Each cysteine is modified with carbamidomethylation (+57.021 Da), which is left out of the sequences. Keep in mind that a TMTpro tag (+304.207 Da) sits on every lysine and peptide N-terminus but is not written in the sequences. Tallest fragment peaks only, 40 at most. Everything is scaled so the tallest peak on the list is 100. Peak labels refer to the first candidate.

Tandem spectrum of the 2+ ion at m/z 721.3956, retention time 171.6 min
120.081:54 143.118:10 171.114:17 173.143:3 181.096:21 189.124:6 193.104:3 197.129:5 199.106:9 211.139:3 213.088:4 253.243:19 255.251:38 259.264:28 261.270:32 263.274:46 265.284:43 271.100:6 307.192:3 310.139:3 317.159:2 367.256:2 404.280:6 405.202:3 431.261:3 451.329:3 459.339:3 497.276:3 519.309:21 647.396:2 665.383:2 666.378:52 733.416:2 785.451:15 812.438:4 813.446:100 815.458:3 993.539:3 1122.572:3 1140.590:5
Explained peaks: 813.446 = b4, 120.081 = F immonium, 666.378 = b3, 181.096 = internal-PT-H2O, 519.309 = b2, 171.114 = y2-H2O, 785.451 = a4, 199.106 = internal-PT, 404.280 = b1, 189.124 = y2, 1140.590 = b7, 993.539 = b6-H2O, 1122.572 = b7-H2O
Possible peptides: {"VDFFPTEIGL": "very high, 99%"}
Modified residues: only the fixed ones | Theoretical neutral mass: 1440.7825 Da | Error: -4.1 ppm | Bond coverage: 6 of 9 | Protein match: Protein-glutamine gamma-glutamyltransferase 2 (Tgm2, G3GXZ0) | Residues: 651-660 | Precursor neutral mass: 1440.777 Da | Termini: one end was not made by the enzyme | Order taken from the database: P5-E7, G9-L10

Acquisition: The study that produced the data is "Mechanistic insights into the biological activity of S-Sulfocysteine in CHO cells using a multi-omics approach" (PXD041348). Sample species: Cricetulus griseus. Conditions of this sample: run type: fraction series; strain: CHO-K1 GS; material: cells; extract: tryptic peptides, high pH reversed-phase fraction; fraction: fraction 3. Digest: trypsin. Spectrometer: timsTOF Pro.